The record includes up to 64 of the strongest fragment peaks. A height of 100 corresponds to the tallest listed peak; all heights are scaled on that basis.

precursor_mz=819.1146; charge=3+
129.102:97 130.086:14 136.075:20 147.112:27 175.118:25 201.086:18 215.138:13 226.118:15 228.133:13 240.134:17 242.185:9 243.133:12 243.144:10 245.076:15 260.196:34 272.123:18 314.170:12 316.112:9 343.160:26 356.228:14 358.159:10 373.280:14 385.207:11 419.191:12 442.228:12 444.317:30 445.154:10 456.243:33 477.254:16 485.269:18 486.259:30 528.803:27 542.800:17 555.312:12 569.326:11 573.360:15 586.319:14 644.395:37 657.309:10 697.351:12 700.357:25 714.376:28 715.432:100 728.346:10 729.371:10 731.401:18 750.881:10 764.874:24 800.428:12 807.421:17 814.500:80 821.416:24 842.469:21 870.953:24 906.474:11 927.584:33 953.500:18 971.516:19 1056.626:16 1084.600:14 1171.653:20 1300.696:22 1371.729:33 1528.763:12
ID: KNLETQKEIAEDELVAAEALLK
Conf.: 0.99
Other possibilities: n/a
Precursor mass error: +0.1 ppm
Explained intensity: 80%
Measured neutral mass: 2454.322 Da
What each peak is: 129.102 -> y1-18, 130.086 -> y1-17, 147.112 -> y1, 201.086 -> int. AE, 215.138 -> int. LE-28, 226.118 -> b2-17, 228.133 -> int. NL, 242.185 -> y2-18, 243.133 -> int. LE, 243.144 -> b2, 245.076 -> int. ED, 260.196 -> y2, 272.123 -> int. AAE, 314.170 -> int. EIA, 316.112 -> int. AED, 343.160 -> int. AAEA, 356.228 -> b3, 358.159 -> int. DEL, 373.280 -> y3, 385.207 -> int. AEAL, 444.317 -> y4, 445.154 -> int. AEDE, 477.254 -> b8-18(2+), 485.269 -> b4, 486.259 -> b8(2+), 542.800 -> b9(2+), 573.360 -> y5, 586.319 -> b5, 644.395 -> y6, 697.351 -> b6-17, 700.357 -> b12(2+), 714.376 -> b6, 715.432 -> y7, 764.874 -> b13(2+), 814.500 -> y8, 821.416 -> b14(2+), 842.469 -> b7, 870.953 -> b15(2+), 906.474 -> b16(2+), 927.584 -> y9, 953.500 -> b8-18, 971.516 -> b8, 1056.626 -> y10, 1084.600 -> b9, 1171.653 -> y11, 1300.696 -> y12, 1371.729 -> y13

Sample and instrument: The sample is from Homo sapiens. The sample: clinical group: histologically normal; time: fetal; material: heart; extract: basic reversed-phase peptide fractionation; method: basic reversed-phase fractionation, LTQ Orbitrap Elite; fraction: 26. Protein cleavage by trypsin. MS2 fragmentation method: HCD.